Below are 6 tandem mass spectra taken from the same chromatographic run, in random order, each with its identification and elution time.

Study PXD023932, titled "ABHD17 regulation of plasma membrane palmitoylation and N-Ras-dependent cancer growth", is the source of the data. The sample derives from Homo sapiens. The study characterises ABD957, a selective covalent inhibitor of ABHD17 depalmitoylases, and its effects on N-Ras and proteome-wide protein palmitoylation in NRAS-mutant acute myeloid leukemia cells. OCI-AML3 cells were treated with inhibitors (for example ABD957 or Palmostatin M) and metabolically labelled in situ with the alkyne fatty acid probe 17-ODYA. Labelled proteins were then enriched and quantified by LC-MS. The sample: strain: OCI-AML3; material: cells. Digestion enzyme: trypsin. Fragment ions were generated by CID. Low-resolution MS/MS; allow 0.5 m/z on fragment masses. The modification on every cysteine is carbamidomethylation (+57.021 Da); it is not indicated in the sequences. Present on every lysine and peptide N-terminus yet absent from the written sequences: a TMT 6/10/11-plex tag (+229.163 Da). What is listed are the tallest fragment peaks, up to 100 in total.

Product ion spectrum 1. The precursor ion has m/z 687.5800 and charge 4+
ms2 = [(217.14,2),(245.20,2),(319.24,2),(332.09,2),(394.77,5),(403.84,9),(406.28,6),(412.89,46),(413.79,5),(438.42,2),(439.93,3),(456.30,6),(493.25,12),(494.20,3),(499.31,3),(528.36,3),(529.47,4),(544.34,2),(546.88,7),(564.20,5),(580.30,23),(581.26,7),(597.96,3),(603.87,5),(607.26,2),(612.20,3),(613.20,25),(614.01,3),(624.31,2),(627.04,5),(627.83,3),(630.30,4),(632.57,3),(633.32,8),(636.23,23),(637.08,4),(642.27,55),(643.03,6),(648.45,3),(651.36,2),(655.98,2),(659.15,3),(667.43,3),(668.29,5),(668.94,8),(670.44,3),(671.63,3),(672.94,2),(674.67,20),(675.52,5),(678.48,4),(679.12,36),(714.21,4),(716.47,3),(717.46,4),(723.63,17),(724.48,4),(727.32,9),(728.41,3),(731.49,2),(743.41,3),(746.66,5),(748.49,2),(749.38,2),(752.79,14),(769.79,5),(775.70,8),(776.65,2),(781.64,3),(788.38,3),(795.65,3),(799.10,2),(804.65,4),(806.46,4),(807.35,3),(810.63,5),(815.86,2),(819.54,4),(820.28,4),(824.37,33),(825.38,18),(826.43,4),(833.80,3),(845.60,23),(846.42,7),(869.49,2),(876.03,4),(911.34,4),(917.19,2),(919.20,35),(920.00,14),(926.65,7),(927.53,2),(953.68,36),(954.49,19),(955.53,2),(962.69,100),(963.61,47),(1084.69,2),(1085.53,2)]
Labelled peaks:
319.24 y3 +SGR
406.28 y4 +S
493.25 y5 +S
580.30 y6 +S
727.32 y7 +F
824.37 y8 +P
412.89 y8^2
911.34 y9 +S
648.45 b4
749.38 b5 +T
845.60 b13^2
919.20 b14^2 +F
962.69 b15^2 +S
953.68 b15-H2O^2
494.20 y5 isotope
581.26 y6 isotope
728.41 y7 isotope
825.38 y8 isotope
Leading candidate: AMTDTFTLQAHDQFSPFSSSSGR
Est. probability: 99%
tR = 117.9 min

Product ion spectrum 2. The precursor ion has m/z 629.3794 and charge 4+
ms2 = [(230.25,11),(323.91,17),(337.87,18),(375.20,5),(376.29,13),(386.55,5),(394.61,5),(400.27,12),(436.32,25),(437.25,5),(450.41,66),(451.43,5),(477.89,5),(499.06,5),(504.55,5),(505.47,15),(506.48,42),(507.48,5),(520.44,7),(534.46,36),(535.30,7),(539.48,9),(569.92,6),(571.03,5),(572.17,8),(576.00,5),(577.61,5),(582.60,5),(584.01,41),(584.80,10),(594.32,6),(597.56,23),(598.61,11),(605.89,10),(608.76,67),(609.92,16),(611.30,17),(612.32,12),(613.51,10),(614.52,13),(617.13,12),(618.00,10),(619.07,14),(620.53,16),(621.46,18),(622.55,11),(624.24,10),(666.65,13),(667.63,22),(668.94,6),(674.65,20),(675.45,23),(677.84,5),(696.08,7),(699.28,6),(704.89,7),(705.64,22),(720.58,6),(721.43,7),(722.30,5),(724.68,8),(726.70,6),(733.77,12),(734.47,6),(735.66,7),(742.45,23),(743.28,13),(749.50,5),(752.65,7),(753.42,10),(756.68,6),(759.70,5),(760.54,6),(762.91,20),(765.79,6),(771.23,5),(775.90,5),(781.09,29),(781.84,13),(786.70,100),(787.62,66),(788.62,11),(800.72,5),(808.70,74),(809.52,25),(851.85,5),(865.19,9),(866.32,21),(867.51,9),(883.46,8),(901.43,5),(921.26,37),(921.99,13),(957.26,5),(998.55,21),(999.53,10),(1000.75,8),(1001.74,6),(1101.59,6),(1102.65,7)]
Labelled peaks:
901.43 y8
998.55 y9 +P
808.70 y15^2
539.48 y15^3
921.26 y17^2 +PQ
614.52 y17^3
733.77 y18^3 +K
337.87 b2^2 +SK
534.46 b6^2
584.01 b7^2 +V
506.48 b10^3 +PPR
667.63 b15^3
781.09 b18^3 +ILN
611.30 y5-NH3
883.46 y8-H2O
753.42 b3-H2O
450.41 b4^2 or y12^3
674.65 b2 or y12^2
999.53 y9 isotope
Leading candidate: SKPQPAVPPRPSADLILNR
Est. probability: 98%
tR = 95.2 min

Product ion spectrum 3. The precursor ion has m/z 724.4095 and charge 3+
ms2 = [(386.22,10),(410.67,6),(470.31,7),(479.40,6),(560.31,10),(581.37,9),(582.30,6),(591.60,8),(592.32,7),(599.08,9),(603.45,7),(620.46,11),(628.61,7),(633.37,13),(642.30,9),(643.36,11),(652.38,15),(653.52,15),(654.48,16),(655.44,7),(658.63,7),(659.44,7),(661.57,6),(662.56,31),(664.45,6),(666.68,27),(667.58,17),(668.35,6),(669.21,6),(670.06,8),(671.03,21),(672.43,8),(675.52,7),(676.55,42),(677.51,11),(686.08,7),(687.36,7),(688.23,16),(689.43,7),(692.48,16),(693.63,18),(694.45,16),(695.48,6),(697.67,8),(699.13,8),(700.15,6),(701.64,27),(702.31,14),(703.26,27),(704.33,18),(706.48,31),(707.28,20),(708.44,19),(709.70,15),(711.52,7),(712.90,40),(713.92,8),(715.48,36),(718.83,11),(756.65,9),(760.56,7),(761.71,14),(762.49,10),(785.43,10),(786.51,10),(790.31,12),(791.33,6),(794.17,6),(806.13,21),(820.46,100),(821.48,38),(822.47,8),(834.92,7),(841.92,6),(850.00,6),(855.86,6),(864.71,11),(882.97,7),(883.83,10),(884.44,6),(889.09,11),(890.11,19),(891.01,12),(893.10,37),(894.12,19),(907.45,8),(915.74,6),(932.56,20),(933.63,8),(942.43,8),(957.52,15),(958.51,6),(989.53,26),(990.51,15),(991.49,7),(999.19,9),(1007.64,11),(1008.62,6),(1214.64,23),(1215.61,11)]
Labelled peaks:
581.37 y5
652.38 y6 +A
820.46 y8 +PA
410.67 y8^2
957.52 y9 +H
479.40 y9^2
620.46 y12^2 +GPQ
785.43 b5
932.56 b6 +F
989.53 b7 +G
1214.64 b9 +PQ
676.55 b10^2 +H
760.56 b12^2 +PA
864.71 b14^2 +AH
893.10 b15^2 +G
942.43 b16^2 +V
999.19 b17^2 +L
643.36 a4
821.48 y8 isotope
933.63 b6 isotope
958.51 y9 isotope
990.51 b7 isotope
1215.61 b9 isotope
Leading candidate: NITLNFGPQHPAAHGVLR
Est. probability: 99%
tR = 99.0 min

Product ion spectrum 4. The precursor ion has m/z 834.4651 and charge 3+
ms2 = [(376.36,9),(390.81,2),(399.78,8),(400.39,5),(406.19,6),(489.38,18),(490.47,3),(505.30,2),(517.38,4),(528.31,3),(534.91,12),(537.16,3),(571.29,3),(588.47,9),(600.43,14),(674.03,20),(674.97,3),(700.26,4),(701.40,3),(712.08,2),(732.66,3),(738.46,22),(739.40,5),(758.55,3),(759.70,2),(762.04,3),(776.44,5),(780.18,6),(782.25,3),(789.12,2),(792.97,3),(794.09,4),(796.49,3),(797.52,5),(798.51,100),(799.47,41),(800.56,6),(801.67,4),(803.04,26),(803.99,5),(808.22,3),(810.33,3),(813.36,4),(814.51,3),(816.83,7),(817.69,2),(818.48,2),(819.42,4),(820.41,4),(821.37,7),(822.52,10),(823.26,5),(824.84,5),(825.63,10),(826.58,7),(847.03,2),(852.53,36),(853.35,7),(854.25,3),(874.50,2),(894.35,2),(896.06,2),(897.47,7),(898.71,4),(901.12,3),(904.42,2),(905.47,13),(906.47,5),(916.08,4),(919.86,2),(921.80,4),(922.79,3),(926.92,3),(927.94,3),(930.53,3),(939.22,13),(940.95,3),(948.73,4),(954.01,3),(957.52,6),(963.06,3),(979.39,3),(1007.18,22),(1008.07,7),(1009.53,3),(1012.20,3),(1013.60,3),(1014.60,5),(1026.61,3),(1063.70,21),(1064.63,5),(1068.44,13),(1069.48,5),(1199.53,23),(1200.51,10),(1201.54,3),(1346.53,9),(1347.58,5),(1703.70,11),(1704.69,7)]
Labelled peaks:
376.36 y1 +K
489.38 y2 +I
588.47 y3 +V
798.51 y5 +PI
399.78 y5^2
897.47 y6 +V
1026.61 y7 +E
528.31 b3 +ANI
776.44 b5 +TF
905.47 b6 +E
1068.44 b7 +Y
534.91 b7^2
1199.53 b8 +M
600.43 b8^2
1346.53 b9 +F
674.03 b9^2
738.46 b10^2 +E
803.04 b11^2 +E
1703.70 b12 +V
852.53 b12^2
1007.18 b15^2 +PIV
1063.70 b16^2 +I
490.47 y2 isotope
799.47 y5 isotope
906.47 b6 isotope
1069.48 b7 isotope
1200.51 b8 isotope
1347.58 b9 isotope
1704.69 b12 isotope
Leading candidate: ANITFEYMFEEVPIVIK
Est. probability: 99%
tR = 173.5 min

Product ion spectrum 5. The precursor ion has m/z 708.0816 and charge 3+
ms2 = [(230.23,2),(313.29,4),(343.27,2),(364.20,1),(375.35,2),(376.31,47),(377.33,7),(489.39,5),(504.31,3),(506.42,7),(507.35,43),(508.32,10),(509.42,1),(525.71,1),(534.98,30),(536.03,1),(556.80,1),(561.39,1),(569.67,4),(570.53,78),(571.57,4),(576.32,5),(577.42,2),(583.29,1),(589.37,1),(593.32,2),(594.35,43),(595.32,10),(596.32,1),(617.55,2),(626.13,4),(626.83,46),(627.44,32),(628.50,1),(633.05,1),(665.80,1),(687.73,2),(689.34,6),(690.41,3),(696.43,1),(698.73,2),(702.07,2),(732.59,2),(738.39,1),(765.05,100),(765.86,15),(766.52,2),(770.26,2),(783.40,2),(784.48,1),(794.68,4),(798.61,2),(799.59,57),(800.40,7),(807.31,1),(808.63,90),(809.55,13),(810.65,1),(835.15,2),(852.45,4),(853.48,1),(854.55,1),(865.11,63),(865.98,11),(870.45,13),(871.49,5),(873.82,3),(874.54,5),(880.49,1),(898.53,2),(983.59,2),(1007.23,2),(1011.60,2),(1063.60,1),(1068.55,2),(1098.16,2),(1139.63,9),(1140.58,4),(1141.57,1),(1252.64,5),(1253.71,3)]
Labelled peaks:
376.31 y1 +K
507.35 y2 +M
594.35 y3 +S
870.45 y5 +YL
783.40 b5
1011.60 b7 +DL
506.42 b7^2
534.98 b8^2 +G
1139.63 b9 +A
570.53 b9^2
1252.64 b10 +L
626.83 b10^2
765.05 b12^2 +YL
808.63 b13^2 +S
489.39 y2-H2O
576.32 y3-H2O
689.34 y4-H2O
852.45 y5-H2O
799.59 b13-H2O^2
865.11 b14-H2O^2
377.33 y1 isotope
508.32 y2 isotope
577.42 y3-H2O isotope
595.32 y3 isotope
784.48 b5 isotope
853.48 y5-H2O isotope
871.49 y5 isotope
1140.58 b9 isotope
1253.71 b10 isotope
Leading candidate: LPETIDLGALYLSMK
Est. probability: 99%
tR = 159.2 min

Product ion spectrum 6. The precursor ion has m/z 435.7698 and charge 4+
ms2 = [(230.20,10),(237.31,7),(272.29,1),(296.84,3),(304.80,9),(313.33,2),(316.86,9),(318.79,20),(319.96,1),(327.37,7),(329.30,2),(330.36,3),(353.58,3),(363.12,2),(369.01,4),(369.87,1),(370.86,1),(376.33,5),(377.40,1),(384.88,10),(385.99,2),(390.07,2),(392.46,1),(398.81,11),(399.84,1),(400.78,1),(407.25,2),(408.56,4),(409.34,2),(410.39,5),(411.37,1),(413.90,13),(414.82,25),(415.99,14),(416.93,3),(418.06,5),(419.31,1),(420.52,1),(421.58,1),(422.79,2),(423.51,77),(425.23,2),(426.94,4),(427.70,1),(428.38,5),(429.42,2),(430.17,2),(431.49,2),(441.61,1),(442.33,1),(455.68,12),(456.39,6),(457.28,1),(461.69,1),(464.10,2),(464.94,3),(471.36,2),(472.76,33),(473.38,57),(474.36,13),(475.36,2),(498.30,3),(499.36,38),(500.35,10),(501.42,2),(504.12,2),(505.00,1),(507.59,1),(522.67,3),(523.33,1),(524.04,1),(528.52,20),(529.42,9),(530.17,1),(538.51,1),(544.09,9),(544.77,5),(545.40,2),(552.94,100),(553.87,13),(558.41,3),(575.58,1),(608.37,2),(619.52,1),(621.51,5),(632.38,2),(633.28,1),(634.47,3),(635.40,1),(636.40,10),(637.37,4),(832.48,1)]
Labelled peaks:
376.33 y1 +K
473.38 y2 +P
472.76 y4^2 +NK
552.94 y5^2 +C
621.51 y6^2 +H
414.82 y6^3
329.30 b1 +V
428.38 b2 +V
499.36 b3 +A
636.40 b4 +H
318.79 b4^2
398.81 b5^2 +C
634.47 b7^2 +NK
423.51 b7^3
410.39 b2-H2O
455.68 b6^2 or b8^3
377.40 y1 isotope
411.37 b2-H2O isotope
474.36 y2 isotope
500.35 b3 isotope
637.37 b4 isotope
Leading candidate: VVAHCNKPK
Est. probability: 99%
tR = 58.5 min